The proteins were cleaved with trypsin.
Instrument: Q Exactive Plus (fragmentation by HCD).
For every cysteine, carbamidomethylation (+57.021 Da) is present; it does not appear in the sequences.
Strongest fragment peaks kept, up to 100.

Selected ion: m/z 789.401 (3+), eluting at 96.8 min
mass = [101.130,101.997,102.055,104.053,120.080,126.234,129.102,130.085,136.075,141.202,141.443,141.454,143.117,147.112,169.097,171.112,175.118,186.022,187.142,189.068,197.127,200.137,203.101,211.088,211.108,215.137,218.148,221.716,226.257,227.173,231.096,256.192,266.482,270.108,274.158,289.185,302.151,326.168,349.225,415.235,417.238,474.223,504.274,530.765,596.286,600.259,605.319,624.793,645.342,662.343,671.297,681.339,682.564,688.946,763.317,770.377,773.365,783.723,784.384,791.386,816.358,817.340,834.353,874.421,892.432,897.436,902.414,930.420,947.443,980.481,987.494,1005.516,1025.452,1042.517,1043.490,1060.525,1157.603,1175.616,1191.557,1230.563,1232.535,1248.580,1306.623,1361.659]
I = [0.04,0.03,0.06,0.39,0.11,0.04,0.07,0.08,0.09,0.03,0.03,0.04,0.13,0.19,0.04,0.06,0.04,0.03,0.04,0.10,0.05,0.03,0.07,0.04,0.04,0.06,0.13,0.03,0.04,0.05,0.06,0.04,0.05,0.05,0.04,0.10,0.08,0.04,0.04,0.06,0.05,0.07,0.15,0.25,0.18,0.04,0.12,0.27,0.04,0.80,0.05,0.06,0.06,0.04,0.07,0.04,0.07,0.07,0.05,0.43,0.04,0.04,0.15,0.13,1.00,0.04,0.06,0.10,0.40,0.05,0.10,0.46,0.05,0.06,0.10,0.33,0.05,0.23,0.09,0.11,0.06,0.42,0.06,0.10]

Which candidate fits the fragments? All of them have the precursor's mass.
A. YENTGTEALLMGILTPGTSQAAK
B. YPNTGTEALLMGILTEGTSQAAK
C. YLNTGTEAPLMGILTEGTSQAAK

B
Matches (b and y ions) = 7 for A, 18 for B and 16 for C.

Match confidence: 0.98
Ion assignments:
| m/z | ion |
|---|---|
| 892.432 | y9 |
| 662.343 | y7 |
| 1005.516 | y10 |
| 791.386 | y8 |
| 1248.580 | b12 |
| 947.443 | b9 |
| 104.053 | immonium M |
| 1060.525 | b10 |
| 1175.616 | y12 |
| 147.112 | y1 |
| 834.353 | b8 |
| 504.274 | y5 |
| 143.117 | int GI-CO |
| 874.421 | y9-H2O |
| 218.148 | y2 |
| 605.319 | y6 |
| 1230.563 | b12-H2O |
| 1361.659 | b13 |
| 289.185 | y3 |
| 987.494 | y10-H2O |
| 189.068 | int MG |
| 1043.490 | b10-NH3 |
| 930.420 | b9-NH3 |
| 136.075 | immonium Y |
| 1191.557 | b11 |
| 130.085 | y1-NH3 |
| 302.151 | int LMG |
| 783.723 | parent-NH3 3+ |
| 203.101 | int TE-CO |
| 129.102 | y1-H2O |
| 773.365 | y8-H2O |
| 763.317 | b7 |
| 231.096 | int TE |
| 102.055 | immonium E |
| 215.137 | int LT |
| 1042.517 | b10-H2O |
| 415.235 | int LLMG |
| 171.112 | int GI |
| 197.127 | int LT-H2O |
| 1157.603 | y12-H2O |
| 227.173 | int LL |
| 417.238 | y4 |
| 187.142 | int LT-CO |
| 600.259 | int PNTGTE |
| 817.340 | b8-NH3 |
| 816.358 | b8-H2O |
| 200.137 | y2-H2O |